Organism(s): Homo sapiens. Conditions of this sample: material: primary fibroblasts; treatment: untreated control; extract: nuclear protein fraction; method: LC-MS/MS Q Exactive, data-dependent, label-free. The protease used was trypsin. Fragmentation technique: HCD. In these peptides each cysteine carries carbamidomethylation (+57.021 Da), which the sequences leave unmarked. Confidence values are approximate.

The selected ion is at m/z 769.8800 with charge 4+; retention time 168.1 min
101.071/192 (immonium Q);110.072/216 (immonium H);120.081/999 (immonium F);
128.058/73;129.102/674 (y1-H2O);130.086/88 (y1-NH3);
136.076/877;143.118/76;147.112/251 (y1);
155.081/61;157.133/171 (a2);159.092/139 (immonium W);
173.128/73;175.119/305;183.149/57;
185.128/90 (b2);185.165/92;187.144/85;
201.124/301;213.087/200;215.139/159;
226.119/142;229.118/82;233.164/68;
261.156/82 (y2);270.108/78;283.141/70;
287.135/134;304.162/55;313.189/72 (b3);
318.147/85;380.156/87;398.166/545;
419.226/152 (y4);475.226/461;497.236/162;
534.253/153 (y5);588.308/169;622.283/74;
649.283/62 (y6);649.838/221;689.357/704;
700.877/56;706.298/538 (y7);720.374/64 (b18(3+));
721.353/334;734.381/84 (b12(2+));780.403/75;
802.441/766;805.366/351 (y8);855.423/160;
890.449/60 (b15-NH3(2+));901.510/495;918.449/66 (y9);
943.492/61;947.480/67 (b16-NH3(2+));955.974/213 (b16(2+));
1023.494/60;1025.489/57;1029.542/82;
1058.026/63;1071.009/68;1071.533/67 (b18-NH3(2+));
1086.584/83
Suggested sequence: LAQAWFNTHRELLESNFTLVGDDGTNK, probability 0.90
Formula: C136H206N38O44
Error: -4.6 ppm
Matched intensity: 38%
Bond coverage: 12 of 26
Source protein: PAT complex subunit CCDC47 (CCDC47, Q96A33)
Protein positions: 163-189
Measured neutral mass: 3075.491 Da